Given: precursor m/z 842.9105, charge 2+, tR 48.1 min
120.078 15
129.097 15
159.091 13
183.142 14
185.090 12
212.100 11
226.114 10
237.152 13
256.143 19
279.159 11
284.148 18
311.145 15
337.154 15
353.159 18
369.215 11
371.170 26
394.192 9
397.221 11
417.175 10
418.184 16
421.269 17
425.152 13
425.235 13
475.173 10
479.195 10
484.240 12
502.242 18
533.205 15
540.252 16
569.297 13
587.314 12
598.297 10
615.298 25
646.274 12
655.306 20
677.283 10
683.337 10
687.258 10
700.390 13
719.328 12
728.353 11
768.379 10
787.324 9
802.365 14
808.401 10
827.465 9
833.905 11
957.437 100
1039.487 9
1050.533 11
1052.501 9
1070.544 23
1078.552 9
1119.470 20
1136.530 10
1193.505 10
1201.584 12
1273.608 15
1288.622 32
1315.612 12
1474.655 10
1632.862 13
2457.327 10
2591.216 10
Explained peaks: 418.18 = y3, 533.21 = y4, 646.27 = y5, 957.44 = y8, 1070.54 = y9, 1201.58 = y10, 1288.62 = y11, 1474.66 = y12, 397.22 = b3, 484.24 = b4, 615.30 = b5, 728.35 = b6, 1039.49 = b9, 1052.50 = y9-H2O, 183.14 = a2, 369.22 = a3, 700.39 = a6, 833.91 = prec-H2O 2+, 353.16 = internal-PWS-H2O, 371.17 = internal-PWS, 425.24 = internal-LPDV, 120.08 = imm F, 159.09 = imm W
Best hit: LPWSMLPDVIDDFH - 0.99
Chemical formula: C79H113N17O22S; Calculated mass: 1683.7967 Da; Explained intensity: 46%; Bonds covered: 8 of 13; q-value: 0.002; From protein: Sodium-dependent lysophosphatidylcholine symporter 1 (MFSD2A, Q8NA29); Species: Homo sapiens

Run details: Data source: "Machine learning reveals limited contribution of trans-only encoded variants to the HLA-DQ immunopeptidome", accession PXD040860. In terms of species, the sample is from Homo sapiens. The sample: run type: fraction series; strain: IHW09093; material: HLA-homozygous B lymphoblastoid cells; medium: RPMI with 15% fetal bovine serum and sodium pyruvate; extract: HLA-DQ-bound peptides (SPVL3 antibody affinity eluate); fraction: RP-HPLC fraction 28. Prep note: protease digestion skipped. The measurements were made on TripleTOF 5600.